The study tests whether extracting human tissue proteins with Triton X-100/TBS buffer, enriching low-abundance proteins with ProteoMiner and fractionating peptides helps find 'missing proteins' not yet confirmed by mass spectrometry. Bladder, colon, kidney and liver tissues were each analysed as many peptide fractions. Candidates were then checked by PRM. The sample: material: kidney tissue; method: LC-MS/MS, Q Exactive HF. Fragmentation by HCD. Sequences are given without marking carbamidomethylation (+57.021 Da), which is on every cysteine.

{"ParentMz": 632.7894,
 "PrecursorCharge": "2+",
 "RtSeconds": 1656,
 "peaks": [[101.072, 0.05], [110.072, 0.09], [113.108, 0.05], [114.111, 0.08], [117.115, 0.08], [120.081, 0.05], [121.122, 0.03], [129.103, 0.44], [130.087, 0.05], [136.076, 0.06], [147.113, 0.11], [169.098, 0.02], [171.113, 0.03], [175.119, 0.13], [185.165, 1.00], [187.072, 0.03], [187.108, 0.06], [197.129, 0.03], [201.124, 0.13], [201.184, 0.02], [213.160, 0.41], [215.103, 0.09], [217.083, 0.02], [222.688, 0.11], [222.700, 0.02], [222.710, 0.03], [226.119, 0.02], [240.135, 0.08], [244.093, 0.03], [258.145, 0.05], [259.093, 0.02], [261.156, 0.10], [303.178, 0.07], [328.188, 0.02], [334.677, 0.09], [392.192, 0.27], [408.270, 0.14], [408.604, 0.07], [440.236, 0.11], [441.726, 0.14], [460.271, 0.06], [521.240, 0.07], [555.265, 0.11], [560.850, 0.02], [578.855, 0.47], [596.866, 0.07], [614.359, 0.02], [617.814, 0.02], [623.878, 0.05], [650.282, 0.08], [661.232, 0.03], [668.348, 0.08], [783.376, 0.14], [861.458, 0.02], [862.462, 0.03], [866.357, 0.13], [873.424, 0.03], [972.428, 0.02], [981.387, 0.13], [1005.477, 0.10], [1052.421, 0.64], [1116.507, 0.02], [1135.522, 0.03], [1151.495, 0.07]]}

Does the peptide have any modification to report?
Negative.

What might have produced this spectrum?
- LVADSEEEMNK, probability 0.99

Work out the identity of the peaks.
y1-H2O	129.103
y1-NH3	130.087
y1	147.113
internal VA	171.113
a2	185.165
internal AD	187.072
b2	213.160
internal SE	217.083
internal EE	259.093
y2	261.156
y4	521.240
y5	650.282
y7	866.357
y8	981.387
y9	1052.421
y10	1151.495

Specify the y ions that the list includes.
y1, y2, y4, y5, y7, y8, y9 and y10.

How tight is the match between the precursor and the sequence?
The computed m/z is 632.7899; the error is therefore -0.8 ppm.